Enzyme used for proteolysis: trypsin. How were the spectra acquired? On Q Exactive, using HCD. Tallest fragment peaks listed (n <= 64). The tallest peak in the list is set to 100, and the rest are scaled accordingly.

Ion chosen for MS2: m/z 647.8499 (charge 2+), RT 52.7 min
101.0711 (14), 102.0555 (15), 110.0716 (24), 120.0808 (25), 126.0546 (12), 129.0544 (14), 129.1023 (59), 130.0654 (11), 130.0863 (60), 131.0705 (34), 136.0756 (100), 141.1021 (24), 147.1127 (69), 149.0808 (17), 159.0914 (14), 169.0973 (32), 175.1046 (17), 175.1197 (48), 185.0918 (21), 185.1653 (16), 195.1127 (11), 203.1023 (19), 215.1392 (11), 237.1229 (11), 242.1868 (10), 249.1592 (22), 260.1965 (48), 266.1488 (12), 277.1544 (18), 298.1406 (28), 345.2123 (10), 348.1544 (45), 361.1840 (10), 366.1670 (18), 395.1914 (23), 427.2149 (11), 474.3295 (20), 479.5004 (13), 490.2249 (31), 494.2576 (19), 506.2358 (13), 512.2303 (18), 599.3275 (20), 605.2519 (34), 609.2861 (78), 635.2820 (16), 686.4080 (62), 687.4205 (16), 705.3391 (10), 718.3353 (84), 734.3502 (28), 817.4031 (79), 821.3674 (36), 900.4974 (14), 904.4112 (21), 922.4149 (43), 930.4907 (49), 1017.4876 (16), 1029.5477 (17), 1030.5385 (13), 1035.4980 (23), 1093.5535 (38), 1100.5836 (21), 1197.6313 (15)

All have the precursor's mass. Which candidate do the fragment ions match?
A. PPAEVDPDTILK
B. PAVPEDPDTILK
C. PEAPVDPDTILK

The answer is A.

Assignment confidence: 99%
Labelled peaks: 147.1127 (y1); 260.1965 (y2); 474.3295 (y4); 686.4080 (y6); 900.4974 (y8); 1029.5477 (y9); 1100.5836 (y10); 1197.6313 (y11); 599.3275 (y11²⁺); 195.1127 (b2); 266.1488 (b3); 395.1914 (b4); 494.2576 (b5); 609.2861 (b6); 821.3674 (b8); 922.4149 (b9); 1035.4980 (b10); 129.1023 (y1-H2O); 130.0863 (y1-NH3); 242.1868 (y2-H2O); 904.4112 (b9-H2O); 1017.4876 (b10-H2O); 298.1406 (int. PAE); 427.2149 (int. PDTI); 102.0555 (E immonium)